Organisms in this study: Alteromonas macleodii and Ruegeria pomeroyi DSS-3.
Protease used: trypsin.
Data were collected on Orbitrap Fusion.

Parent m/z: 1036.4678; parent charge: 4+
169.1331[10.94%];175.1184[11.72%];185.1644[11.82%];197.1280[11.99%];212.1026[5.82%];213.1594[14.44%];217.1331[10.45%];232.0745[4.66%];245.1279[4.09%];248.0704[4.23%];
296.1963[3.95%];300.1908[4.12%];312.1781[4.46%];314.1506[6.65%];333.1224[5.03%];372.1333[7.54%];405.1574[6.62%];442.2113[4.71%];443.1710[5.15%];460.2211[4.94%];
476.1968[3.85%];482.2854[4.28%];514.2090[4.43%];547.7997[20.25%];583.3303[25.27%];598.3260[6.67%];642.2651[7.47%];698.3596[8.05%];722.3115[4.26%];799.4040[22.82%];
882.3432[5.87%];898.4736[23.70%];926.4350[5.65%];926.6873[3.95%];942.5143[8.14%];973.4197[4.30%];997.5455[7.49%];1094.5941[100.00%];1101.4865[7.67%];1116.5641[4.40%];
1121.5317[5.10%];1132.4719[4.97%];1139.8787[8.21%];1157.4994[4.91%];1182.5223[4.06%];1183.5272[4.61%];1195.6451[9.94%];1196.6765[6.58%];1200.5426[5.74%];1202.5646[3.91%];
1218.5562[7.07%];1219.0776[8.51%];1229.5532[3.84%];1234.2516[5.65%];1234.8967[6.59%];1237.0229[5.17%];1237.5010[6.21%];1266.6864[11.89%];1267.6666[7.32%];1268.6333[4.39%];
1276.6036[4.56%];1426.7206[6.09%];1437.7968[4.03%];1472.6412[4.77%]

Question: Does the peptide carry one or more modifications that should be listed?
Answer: Yes. What should be reported: carbamidomethylation on C4, carbamidomethylation on C7, carbamidomethylation on C22 and carbamidomethylation on C25.

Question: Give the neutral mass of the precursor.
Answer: The value is 4141.842 Da, the product of (m/z − 1.00728) and 4.

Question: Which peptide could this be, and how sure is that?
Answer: VLSC[+57.0215]PNC[+57.0215]AAQVEFDPDTHAAEC[+57.0215]PFC[+57.0215]ATPVVTDTGIHR - 99%

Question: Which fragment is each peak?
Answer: internal PV-CO = 169.1331, y1+ = 175.1184, a2+ = 185.1644, internal PV = 197.1280, internal PN = 212.1026, b2+ = 213.1594, internal PF-CO = 217.1331, internal C[+57.0215]A = 232.0745, internal PF = 245.1279, internal SC[+57.0215] = 248.0704, internal PVV = 296.1963, b3+ = 300.1908, y2+ = 312.1781, internal C[+57.0215]AT = 333.1224, internal C[+57.0215]PN = 372.1333, internal C[+57.0215]PF = 405.1574, b4-H2O+ = 442.2113, internal PNC[+57.0215]A = 443.1710, b4+ = 460.2211, internal PFC[+57.0215]A = 476.1968, y4+ = 482.2854, internal PNC[+57.0215]AA = 514.2090, y10++ = 547.7997, y5+ = 583.3303, y11++ = 598.3260, internal PNC[+57.0215]AAQ = 642.2651, y6+ = 698.3596, y7+ = 799.4040, y8+ = 898.4736, b9+ = 973.4197, y9+ = 997.5455, y10+ = 1094.5941, b10+ = 1101.4865, b11-H2O+ = 1182.5223, b11-NH3+ = 1183.5272, y11+ = 1195.6451, b11+ = 1200.5426, y22-H2O++ = 1219.0776, b22++ = 1237.0229, y12+ = 1266.6864, y23++ = 1276.6036, y13+ = 1426.7206